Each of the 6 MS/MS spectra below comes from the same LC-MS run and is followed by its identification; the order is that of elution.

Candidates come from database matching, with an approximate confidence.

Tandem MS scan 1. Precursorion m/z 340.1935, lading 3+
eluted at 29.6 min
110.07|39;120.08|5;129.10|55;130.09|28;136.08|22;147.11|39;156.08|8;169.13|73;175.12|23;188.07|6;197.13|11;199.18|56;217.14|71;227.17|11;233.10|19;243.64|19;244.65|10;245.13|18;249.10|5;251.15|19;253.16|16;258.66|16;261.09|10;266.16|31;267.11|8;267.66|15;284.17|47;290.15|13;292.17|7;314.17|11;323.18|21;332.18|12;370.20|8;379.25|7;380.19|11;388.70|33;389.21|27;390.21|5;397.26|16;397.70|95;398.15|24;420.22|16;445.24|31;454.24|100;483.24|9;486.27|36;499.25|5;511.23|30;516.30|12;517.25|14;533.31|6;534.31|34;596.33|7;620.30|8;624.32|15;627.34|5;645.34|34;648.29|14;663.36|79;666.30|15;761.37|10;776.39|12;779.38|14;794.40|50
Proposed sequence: YKQLPVDR - 0.90
Bond coverage: 6 of 7
Ion assignments:
- 175.12: y1 +R
- 290.15: y2 +D
- 389.21: y3 +V
- 486.27: y4 +P
- 243.64: y4(2+)
- 292.17: b2 +YK
- 420.22: b3 +Q
- 533.31: b4 +L
- 136.08: imm. Y
Likely co-fragmented peptide: ILMEHIHK (3+, m/z 340.86): y1 147.11, b2 227.17, y2 284.17, y3 397.26, y4 534.31, b5 624.32, y5 663.36, y6 794.40

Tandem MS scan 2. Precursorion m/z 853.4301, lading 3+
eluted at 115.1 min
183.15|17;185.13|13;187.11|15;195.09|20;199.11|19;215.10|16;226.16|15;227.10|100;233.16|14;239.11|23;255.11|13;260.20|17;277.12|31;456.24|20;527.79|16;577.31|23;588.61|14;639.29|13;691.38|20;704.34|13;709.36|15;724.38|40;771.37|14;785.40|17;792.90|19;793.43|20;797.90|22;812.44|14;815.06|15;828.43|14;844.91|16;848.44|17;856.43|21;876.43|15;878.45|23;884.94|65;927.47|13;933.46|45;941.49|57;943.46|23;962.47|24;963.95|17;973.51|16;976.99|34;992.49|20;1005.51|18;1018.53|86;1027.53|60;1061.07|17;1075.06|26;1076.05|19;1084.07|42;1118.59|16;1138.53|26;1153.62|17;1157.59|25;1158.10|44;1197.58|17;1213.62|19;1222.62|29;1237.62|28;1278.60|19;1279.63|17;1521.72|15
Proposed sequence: KPKPMLETEVLDSDAGGLATIFEP - 0.90
Bond coverage: 11 of 23
Ion assignments:
- 226.16: b2 +KP
- 527.79: b9(2+)
- 1153.62: b10 +V
- 577.31: b10(2+)
- 691.38: b12(2+) +LD
- 856.43: b16(2+)
- 884.94: b17(2+) +G
- 941.49: b18(2+) +L
- 976.99: b19(2+) +A
- 1027.53: b20(2+) +T
- 1084.07: b21(2+) +I
- 1157.59: b22(2+) +F
- 227.10: y2-18
- 876.43: b17-17(2+)
- 1018.53: b20-18(2+)
- 1075.06: b21-18(2+)
- 1213.62: b23-17(2+)
- 185.13: int. LA
- 277.12: int. FE
- 1158.10: b22(2+) isotope

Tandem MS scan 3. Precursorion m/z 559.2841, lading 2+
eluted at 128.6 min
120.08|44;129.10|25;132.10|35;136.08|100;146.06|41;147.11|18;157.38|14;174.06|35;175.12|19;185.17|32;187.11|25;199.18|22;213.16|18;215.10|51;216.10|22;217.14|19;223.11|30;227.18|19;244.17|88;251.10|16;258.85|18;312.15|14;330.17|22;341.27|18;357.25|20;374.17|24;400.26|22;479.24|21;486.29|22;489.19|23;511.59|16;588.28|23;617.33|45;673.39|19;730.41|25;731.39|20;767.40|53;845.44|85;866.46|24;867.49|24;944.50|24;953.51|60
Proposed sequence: (+42.01)-MVDIMELPK - 0.99
Bond coverage: 8 of 8
Ion assignments:
- 147.11: y1 +K
- 244.17: y2 +P
- 357.25: y3 +L
- 486.29: y4 +E
- 617.33: y5 +M
- 730.41: y6 +I
- 845.44: y7 +D
- 944.50: y8 +V
- 174.06: b1 +(+42.01)-M
- 129.10: y1-18
- 146.06: a1
- 374.17: int. IME

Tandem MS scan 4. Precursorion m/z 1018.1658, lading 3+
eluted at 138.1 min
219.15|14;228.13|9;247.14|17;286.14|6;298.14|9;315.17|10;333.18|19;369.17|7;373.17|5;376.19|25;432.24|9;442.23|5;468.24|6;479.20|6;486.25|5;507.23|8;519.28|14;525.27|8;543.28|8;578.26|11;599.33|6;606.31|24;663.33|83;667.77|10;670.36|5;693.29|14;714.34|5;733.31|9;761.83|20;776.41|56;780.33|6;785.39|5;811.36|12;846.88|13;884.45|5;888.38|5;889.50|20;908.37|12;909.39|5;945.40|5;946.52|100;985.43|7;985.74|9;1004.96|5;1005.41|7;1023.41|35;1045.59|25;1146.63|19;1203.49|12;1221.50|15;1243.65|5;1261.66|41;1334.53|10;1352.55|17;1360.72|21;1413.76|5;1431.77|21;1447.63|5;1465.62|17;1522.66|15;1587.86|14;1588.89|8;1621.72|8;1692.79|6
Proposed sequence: VFEMADSQDPTMIGVAVDTVGILGSSVEGK - 0.99
Bond coverage: 25 of 29
Ion assignments:
- 333.18: y3 +EGK
- 432.24: y4 +V
- 519.28: y5 +S
- 606.31: y6 +S
- 663.33: y7 +G
- 776.41: y8 +L
- 889.50: y9 +I
- 946.52: y10 +G
- 1045.59: y11 +V
- 1146.63: y12 +T
- 1261.66: y13 +D
- 1360.72: y14 +V
- 1431.77: y15 +A
- 1587.86: y17 +GV
- 247.14: b2 +VF
- 376.19: b3 +E
- 507.23: b4 +M
- 578.26: b5 +A
- 693.29: b6 +D
- 780.33: b7 +S
- 908.37: b8 +Q
- 1023.41: b9 +D
- 1221.50: b11 +PT
- 1352.55: b12 +M
- 1465.62: b13 +I
- 1522.66: b14 +G
- 1621.72: b15 +V
- 315.17: y3-18
- 1243.65: y13-18
- 1413.76: y15-18
- 1203.49: b11-18
- 1334.53: b12-18
- 1447.63: b13-18
- 219.15: a2
- 228.13: int. GVA
- 286.14: int. AVD
- 373.17: int. DTVG
- 479.20: int. FEMA

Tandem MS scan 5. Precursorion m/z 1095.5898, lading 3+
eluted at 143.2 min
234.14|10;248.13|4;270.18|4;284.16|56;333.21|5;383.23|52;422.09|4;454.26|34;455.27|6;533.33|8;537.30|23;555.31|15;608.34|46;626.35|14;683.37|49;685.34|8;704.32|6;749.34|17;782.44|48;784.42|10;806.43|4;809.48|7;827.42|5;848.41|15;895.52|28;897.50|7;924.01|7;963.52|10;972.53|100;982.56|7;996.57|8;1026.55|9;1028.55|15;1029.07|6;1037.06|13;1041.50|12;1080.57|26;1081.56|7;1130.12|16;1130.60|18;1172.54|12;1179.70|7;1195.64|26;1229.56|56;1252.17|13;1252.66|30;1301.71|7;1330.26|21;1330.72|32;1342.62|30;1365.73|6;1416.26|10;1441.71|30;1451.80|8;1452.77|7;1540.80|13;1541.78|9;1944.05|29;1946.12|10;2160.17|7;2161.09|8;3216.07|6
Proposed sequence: (+42.01)-AVAVATAGVLMVSEPGPAEELAKLEYLSLVSK - 0.99
Bond coverage: 18 of 31
Ion assignments:
- 234.14: y2 +SK
- 333.21: y3 +V
- 533.33: y5 +SL
- 809.48: y7 +YL
- 1179.70: y10 +KLE
- 924.01: y17(2+)
- 1944.05: y18 +P
- 972.53: y18(2+)
- 1037.06: y19(2+) +E
- 2160.17: y20 +S
- 1080.57: y20(2+)
- 1130.12: y21(2+) +V
- 1195.64: y22(2+) +M
- 1252.17: y23(2+) +L
- 1301.71: y24(2+) +V
- 1365.73: y26(2+) +AG
- 1416.26: y27(2+) +T
- 1451.80: y28(2+) +A
- 284.16: b3 +(+42.01)-AVA
- 383.23: b4 +V
- 454.26: b5 +A
- 555.31: b6 +T
- 626.35: b7 +A
- 683.37: b8 +G
- 782.44: b9 +V
- 895.52: b10 +L
- 1026.55: b11 +M
- 963.52: y18-18(2+)
- 1028.55: y19-17(2+)
- 537.30: b6-18
- 608.34: b7-18
Likely co-fragmented peptide: AGYTEQVVIGMDVAASEFFR (2+, m/z 1095.52): b7 749.34, b8 848.41, y9 1041.50, y10 1172.54, y11 1229.56, y13 1441.71

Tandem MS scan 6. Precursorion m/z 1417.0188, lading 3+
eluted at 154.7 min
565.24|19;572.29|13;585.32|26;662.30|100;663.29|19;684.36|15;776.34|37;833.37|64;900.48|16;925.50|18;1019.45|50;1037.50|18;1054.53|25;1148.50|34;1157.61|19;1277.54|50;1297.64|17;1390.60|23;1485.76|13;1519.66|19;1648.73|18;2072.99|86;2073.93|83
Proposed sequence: AVTLEAPFLDVLNTMMDTTLPLTLEELEEWGNPSSDEK - 0.90
Bond coverage: 12 of 37
Ion assignments:
- 565.24: y5
- 662.30: y6 +P
- 776.34: y7 +N
- 833.37: y8 +G
- 1019.45: y9 +W
- 1148.50: y10 +E
- 1277.54: y11 +E
- 1390.60: y12 +L
- 1519.66: y13 +E
- 1648.73: y14 +E
- 2072.99: y18
- 585.32: b6

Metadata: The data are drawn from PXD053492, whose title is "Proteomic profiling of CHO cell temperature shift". Material from Cricetulus griseus was analysed. Conditions of this sample: strain: CHO-K1 (monoclonal antibody producing); material: cells; medium: SFM-II; treatment: 37 °C (no shift). Digestion enzyme: trypsin. Instrument: Orbitrap Eclipse, HCD.